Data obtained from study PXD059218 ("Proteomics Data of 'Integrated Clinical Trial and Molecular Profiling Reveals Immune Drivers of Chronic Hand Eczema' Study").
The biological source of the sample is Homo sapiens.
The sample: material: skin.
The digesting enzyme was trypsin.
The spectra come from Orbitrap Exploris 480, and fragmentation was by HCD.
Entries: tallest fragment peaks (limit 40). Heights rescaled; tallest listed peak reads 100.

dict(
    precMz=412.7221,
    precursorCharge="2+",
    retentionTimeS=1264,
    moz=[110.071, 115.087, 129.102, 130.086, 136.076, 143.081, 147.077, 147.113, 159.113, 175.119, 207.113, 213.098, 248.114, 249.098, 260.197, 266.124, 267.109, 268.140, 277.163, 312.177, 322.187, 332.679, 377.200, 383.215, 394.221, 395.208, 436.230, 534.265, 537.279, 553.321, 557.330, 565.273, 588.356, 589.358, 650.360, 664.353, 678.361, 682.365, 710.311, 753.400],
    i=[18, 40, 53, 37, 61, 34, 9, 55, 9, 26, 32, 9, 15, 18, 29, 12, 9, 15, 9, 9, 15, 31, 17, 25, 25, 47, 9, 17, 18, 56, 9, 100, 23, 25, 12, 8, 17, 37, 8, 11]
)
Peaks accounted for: y1 +R 175.119, y2 +H 312.177, y3 +A 383.215, y5 +GL 553.321, y5++ 277.163, y6 +E 682.365, y7 +A 753.400, y7++ 377.200, b2 +AA 143.081, y6-H2O 664.353, y6-H2O++ 332.679, a2 115.087, internal LAH 322.187, imm(H) 110.071
Call: AAEGLAHR, probability 0.99
Backbone bonds with an ion: 6 of 7
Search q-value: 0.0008
Observed mass: 823.430 Da
Order not fixed by the main ion series: G4-L5